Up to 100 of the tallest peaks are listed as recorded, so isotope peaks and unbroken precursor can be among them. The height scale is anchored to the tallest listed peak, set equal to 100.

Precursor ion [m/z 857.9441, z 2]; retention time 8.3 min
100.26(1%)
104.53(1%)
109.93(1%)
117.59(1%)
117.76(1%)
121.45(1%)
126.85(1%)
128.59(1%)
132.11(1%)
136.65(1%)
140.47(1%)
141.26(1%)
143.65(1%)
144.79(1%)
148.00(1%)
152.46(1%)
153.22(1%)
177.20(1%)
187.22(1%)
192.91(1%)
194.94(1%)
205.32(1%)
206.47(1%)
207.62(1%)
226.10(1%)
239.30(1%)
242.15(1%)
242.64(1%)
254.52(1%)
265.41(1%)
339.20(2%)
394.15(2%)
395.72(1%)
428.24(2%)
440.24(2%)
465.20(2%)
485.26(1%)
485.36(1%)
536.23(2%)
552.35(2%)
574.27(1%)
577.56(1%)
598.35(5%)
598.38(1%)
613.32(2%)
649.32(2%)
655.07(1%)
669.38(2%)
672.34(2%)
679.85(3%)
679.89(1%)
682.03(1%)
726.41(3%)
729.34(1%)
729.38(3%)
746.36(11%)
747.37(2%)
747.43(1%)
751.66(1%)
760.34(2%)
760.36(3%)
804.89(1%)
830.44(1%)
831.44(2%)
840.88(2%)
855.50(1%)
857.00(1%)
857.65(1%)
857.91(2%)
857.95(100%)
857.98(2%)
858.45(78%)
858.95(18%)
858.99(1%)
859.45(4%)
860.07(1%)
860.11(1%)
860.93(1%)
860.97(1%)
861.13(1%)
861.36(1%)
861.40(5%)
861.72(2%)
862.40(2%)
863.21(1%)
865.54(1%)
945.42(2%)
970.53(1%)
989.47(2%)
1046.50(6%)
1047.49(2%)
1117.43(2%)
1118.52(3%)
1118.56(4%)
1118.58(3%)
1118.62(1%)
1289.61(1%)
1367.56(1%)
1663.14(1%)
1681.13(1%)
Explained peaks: y6 = 746.36, y7 = 861.40, y8 = 989.47, y9 = 1046.50, y13++ = 679.85, y14++ = 729.38, b4 = 428.24, b5 = 485.26, b6 = 598.35, b7 = 669.38, b8 = 726.41, y6-NH3 = 729.34, b3-H2O = 339.20, prec++ = 857.95, y6 M+1 = 747.37, prec++ M+1 = 858.45, prec++ M+2 = 858.95, prec++ M+3 = 859.45, y7 M+1 = 862.40, y9 M+1 = 1047.49
Plausible peptides:
1. (+57.02)-VTVAGLAGKDPVQC(+57.02)SR [75%]
2. other [25%]
Observed mass: 1713.874 Da

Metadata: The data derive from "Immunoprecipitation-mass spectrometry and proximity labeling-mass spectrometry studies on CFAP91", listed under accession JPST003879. The material is from Mus musculus. Sample details: method: nanoLC-MS/MS, timsTOF Pro. The digest was prepared with trypsin.